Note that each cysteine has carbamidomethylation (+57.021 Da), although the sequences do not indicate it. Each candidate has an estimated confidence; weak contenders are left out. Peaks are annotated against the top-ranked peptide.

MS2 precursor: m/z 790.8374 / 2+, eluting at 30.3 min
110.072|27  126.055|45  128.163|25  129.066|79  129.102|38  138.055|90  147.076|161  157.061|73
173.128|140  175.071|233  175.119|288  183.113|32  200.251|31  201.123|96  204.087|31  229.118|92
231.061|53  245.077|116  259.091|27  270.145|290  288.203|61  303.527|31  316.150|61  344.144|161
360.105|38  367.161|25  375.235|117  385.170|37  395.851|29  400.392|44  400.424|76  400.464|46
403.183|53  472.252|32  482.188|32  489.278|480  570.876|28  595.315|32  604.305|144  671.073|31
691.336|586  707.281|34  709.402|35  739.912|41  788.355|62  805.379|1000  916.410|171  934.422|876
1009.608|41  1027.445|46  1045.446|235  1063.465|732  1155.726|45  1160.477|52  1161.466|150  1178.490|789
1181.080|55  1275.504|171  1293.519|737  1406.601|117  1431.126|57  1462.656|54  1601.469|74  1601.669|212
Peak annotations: {"175.12": "y_1 +R", "288.20": "y_2 +L", "375.24": "y_3 +S", "489.28": "y_4 +N", "604.31": "y_5 +D", "691.34": "y_6 +S", "805.38": "y_7 +N", "934.42": "y_8 +E", "1063.47": "y_9 +E", "1178.49": "y_10 +D", "1293.52": "y_11 +D", "1406.60": "y_12 +L", "175.07": "b_2 +SS", "403.18": "b_4 +LD", "472.25": "y_4-NH3", "788.36": "y_7-NH3", "916.41": "y_8-H2O", "1045.45": "y_9-H2O", "1160.48": "y_10-H2O", "1161.47": "y_10-NH3", "1275.50": "y_11-H2O", "157.06": "b_2-H2O", "270.15": "b_3-H2O", "385.17": "b_4-H2O", "147.08": "a_2", "173.13": "internal SL-CO", "183.11": "internal SL-H2O", "201.12": "internal SL", "229.12": "internal LD", "231.06": "internal DD", "245.08": "internal DE", "259.09": "internal EE", "316.15": "internal SLD", "344.14": "internal LDD", "360.11": "internal DDE"}
Proposed peptide: SSLDDEENSDNSLR (0.99)
Formula: C60H97N19O31; Calculated monoisotopic mass: 1579.6598 Da; Cleavages seen: 12 of 13; Protein match: Putative programmed cell death 6-interacting protein (A0A3Q0KIV9); Residues: 444-457; Species: Schistosoma mansoni; Measured neutral mass: 1579.660 Da; Residues the ladder does not order: none

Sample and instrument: Taxon: Schistosoma mansoni. Conditions of this sample: material: esophageal fragment; time: adult, 45 days after mouse infection. Protease used: trypsin.